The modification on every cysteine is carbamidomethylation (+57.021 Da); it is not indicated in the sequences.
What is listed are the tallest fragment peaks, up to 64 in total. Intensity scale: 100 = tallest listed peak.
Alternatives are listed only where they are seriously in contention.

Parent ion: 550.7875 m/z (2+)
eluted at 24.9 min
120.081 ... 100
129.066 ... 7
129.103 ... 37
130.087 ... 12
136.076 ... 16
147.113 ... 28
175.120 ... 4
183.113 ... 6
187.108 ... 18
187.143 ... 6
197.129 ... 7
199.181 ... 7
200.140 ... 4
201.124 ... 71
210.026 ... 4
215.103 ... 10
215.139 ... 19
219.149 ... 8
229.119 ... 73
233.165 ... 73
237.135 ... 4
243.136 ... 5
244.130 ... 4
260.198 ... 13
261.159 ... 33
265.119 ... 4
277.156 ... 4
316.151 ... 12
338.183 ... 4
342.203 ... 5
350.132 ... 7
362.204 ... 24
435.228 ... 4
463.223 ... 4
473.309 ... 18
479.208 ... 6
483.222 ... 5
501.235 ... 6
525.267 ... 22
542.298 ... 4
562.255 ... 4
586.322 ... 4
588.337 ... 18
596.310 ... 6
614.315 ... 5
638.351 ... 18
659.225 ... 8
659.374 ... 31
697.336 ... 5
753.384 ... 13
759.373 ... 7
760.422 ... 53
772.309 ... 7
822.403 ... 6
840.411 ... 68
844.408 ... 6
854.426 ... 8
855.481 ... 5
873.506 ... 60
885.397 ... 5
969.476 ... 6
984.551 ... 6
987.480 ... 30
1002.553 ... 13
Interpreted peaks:
- Imm-F, 120.081
- a2, 233.165
- int(DI), 229.119
- int(DI-28), 201.124
- b7, 840.411
- y1-18, 129.103
- b2, 261.159
- y8, 987.480
- y1, 147.113
- y3, 362.204
- y4, 525.267
- y5, 638.351
- Imm-Y, 136.076
- y6, 753.384
- y1-17, 130.087
- int(SDI), 316.151
- y8-18, 969.476
- b7-18, 822.403
- y2-17, 244.130
- int(YT), 265.119
- a4, 435.228
- b4, 463.223
- int(IY), 277.156
Assignment: IFSDIYTNK - almost certain, 99%
Modified residues: none
Backbone bonds with an ion: 8 of 8

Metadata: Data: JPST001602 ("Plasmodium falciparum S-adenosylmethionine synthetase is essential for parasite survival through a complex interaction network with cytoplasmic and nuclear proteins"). The protease used was trypsin. Fragment ions were generated by HCD.